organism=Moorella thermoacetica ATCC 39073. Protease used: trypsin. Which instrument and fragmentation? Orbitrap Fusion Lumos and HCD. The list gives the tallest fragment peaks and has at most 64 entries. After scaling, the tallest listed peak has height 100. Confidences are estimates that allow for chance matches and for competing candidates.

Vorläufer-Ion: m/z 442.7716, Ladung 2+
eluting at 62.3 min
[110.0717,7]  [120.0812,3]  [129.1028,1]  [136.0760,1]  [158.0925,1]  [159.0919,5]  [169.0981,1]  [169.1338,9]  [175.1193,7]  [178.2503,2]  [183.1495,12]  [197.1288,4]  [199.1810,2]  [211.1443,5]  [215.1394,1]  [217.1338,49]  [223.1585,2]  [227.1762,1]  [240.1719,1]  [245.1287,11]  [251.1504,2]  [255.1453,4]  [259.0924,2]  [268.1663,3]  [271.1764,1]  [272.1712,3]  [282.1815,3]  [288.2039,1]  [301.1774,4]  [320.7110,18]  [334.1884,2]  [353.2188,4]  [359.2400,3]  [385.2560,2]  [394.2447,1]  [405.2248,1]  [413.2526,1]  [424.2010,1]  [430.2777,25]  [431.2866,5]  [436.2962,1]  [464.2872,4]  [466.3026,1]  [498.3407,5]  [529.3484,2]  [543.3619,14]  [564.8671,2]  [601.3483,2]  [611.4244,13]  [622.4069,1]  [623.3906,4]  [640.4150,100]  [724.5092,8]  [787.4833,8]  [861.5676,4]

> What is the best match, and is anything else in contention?
PFPIAALR, 0.99

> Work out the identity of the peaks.
120.0812 = imm F | 158.0925 = y1-NH3 | 175.1193 = y1 | 183.1495 = int. PI-CO | 211.1443 = int. PI | 217.1338 = a2 | 245.1287 = b2 | 271.1764 = y2-NH3 | 282.1815 = int. PIA | 288.2039 = y2 | 320.7110 = y6²⁺ | 353.2188 = int. PIAA | 359.2400 = y3 | 394.2447 = y7²⁺ | 413.2526 = y4-NH3 | 430.2777 = y4 | 466.3026 = int. PIAAL | 543.3619 = y5 | 623.3906 = y6-NH3 | 640.4150 = y6 | 787.4833 = y7

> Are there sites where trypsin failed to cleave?
The peptide contains none.

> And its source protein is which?
Pyruvate ferredoxin oxidoreductase, alpha subunit (Moth_1922, Q2RH67), residues 298 to 305.

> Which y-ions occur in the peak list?
y1, y2, y3, y4, y5, y6 and y7.

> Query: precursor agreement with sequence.
That is an error of +0.8 ppm, since the calculated m/z is 442.7713.